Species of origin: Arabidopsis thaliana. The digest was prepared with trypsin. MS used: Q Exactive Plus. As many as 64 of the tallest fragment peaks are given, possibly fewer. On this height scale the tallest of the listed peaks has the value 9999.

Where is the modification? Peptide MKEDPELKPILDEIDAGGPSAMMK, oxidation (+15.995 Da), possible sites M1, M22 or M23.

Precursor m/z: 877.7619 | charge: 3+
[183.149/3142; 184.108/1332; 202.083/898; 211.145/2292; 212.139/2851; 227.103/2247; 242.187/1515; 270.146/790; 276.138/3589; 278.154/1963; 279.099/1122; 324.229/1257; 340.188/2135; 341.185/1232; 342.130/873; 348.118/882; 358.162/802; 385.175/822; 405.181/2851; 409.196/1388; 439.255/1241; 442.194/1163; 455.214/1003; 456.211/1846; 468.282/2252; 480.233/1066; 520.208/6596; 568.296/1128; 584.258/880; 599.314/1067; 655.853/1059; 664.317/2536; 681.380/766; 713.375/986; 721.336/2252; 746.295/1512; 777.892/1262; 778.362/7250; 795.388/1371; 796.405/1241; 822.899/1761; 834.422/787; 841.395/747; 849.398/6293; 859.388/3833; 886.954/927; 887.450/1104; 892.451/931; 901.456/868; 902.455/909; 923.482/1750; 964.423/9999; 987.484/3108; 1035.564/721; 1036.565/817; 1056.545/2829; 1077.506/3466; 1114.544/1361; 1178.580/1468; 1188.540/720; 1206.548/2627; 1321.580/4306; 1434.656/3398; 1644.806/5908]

The modification is placed on M1, which gives M[+15.9949]KEDPELKPILDEIDAGGPSAMMK. The modification must be on M1, not on M22, to fit b4 at 520.208, y8 at 778.362 and y10 at 964.423. Judged by b4 at 520.208, y8 at 778.362 and y10 at 964.423, the fit is to M1 and not to M23.

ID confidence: near certain, 99%
Explained peaks: 183.149 int. PI-CO | 211.145 int. PI | 212.139 b2-CH4SO | 227.103 int. PE | 242.187 int. LK | 276.138 b2 | 278.154 y2 | 324.229 int. PIL | 340.188 int. PEL | 341.185 b3-CH4SO | 342.130 int. EDP | 358.162 int. LDE | 405.181 b3 | 409.196 y3 | 439.255 int. PILD | 455.214 int. DPEL | 456.211 b4-CH4SO | 468.282 int. PELK | 480.233 y4 | 520.208 b4 | 568.296 int. PILDE | 599.314 b10^2+ | 655.853 b11^2+ | 664.317 y6 | 681.380 int. PILDEI | 713.375 b12^2+ | 721.336 y7 | 746.295 b6 | 777.892 b13^2+ | 778.362 y8 | 795.388 b7-CH4SO | 822.899 y16^2+ | 834.422 b14^2+ | 849.398 y9 | 859.388 b7 | 886.954 y17^2+ | 887.450 y17^2+ 13C | 923.482 b8-CH4SO | 964.423 y10 | 987.484 b8 | 1056.545 y20^2+ | 1077.506 y11 | 1178.580 y22^2+ | 1188.540 y12-H2O | 1206.548 y12 | 1321.580 y13 | 1434.656 y14 | 1644.806 y16